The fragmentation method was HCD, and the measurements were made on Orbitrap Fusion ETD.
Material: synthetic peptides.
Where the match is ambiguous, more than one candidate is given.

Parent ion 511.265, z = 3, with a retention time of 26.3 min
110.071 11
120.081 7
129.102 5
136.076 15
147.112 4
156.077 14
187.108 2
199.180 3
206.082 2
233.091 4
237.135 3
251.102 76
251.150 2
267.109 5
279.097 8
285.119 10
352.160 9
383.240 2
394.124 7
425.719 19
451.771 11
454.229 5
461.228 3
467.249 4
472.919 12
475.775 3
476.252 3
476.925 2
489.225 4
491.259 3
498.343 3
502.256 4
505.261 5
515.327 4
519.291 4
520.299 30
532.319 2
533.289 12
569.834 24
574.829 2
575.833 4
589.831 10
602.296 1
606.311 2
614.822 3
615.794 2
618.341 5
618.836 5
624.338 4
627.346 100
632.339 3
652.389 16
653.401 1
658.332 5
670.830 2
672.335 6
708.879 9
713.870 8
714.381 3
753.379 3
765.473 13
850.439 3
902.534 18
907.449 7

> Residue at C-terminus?
G = glycine.

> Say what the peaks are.
y5 = 515.327, y6 = 652.389, y7 = 765.473, y7(2+) = 383.240, y8 = 902.534, y8(2+) = 451.771, y9(2+) = 520.299, y10(2+) = 569.834, y11(2+) = 627.346, y12(2+) = 708.879, y12(3+) = 472.919, b2 = 279.097, b3 = 394.124, b10(2+) = 615.794, b11(2+) = 672.335, y11-18(2+) = 618.341, y11-17(2+) = 618.836, a2 = 251.102, precursor-18(3+) = 505.261, VH internal = 237.135, HL internal = 251.150, DVH internal = 352.160, DVHH internal = 489.225, imm(H) = 110.071, imm(Y) = 136.076, y6 isotope = 653.401

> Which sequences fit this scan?
DYDVHHLHRGLLG
Conf.: firm, 99%